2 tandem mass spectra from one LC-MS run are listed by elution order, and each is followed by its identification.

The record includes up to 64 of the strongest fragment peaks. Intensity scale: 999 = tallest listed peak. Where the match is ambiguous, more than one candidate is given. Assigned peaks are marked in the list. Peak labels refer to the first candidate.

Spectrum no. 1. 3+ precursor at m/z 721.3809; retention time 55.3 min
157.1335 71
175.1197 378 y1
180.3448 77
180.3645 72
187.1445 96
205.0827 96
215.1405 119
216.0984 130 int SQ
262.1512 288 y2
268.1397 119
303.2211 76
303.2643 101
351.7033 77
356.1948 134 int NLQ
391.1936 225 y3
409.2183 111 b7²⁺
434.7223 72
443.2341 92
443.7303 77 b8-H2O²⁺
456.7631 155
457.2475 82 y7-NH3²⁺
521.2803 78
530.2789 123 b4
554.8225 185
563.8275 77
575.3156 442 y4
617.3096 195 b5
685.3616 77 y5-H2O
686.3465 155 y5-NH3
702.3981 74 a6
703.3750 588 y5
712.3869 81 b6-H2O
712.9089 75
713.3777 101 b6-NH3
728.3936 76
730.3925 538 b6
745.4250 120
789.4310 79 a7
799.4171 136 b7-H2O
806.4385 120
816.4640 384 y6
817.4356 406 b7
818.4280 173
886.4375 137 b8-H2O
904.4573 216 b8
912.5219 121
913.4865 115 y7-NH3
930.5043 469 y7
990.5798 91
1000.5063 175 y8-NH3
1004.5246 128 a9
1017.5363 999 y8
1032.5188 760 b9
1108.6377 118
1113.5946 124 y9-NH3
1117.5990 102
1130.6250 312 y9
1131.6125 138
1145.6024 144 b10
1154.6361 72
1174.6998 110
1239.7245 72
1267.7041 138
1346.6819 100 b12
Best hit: MRIESLSSQLSNLQK[+56.0262]ESR
Reliability: 90%
Also possible: nothing close
Theoretical neutral mass: 2161.1161 Da
Bond coverage: 14 of 17
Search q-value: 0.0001

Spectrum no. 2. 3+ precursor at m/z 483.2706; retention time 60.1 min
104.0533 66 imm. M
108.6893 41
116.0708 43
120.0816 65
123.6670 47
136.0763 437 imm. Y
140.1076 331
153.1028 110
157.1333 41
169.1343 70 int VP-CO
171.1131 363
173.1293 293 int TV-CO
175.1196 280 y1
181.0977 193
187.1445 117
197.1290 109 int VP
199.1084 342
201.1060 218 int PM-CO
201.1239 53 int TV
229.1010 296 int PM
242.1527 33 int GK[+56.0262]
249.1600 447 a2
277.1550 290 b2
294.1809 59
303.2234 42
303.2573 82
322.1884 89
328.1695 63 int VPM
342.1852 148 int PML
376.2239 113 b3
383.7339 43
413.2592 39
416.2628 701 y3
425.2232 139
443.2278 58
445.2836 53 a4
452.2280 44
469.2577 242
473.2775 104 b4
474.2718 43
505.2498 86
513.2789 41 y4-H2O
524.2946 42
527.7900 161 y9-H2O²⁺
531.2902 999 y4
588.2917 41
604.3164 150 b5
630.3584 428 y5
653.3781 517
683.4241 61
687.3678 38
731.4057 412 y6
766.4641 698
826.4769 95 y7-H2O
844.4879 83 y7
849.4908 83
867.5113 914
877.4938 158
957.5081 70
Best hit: YIVPMLTVDGK[+56.0262]R
Reliability: 90%
Also possible: nothing close
Theoretical neutral mass: 1446.7905 Da
Bond coverage: 9 of 11
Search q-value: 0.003

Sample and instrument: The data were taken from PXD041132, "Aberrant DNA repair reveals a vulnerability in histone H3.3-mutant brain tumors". Sample source (organism): Homo sapiens. Conditions of this sample: strain: U2OS; material: cells (histone gel bands from total extract). Protein cleavage by trypsin. Precursors were fragmented using HCD; instrument: Q Exactive HF.